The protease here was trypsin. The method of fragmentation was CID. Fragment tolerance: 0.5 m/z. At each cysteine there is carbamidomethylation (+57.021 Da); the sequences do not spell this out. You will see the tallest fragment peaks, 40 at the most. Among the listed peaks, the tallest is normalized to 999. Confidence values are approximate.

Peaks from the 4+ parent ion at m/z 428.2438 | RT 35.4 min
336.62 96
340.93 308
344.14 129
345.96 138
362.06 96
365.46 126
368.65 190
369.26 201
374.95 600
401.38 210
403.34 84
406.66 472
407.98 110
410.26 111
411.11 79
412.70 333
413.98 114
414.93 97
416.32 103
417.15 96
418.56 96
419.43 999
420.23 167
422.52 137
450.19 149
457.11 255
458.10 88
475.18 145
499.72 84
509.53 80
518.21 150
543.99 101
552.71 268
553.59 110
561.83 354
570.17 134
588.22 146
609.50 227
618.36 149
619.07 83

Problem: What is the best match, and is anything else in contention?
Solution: VQLLHTQNTSLINTK (prob. 0.99)

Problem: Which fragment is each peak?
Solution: 340.93: b3; 362.06: y3; 419.43: y11^3; 475.18: y4; 518.21: b9^2; 561.83: b10^2; 588.22: y5; 618.36: b11^2

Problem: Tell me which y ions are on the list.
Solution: y3, y4, y5 and y11.

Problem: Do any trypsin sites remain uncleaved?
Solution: No.

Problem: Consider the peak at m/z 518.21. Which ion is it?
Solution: Peak at m/z 518.21, assigned b9^2: the first 9 residues (VQLLHTQNT), charge 2+.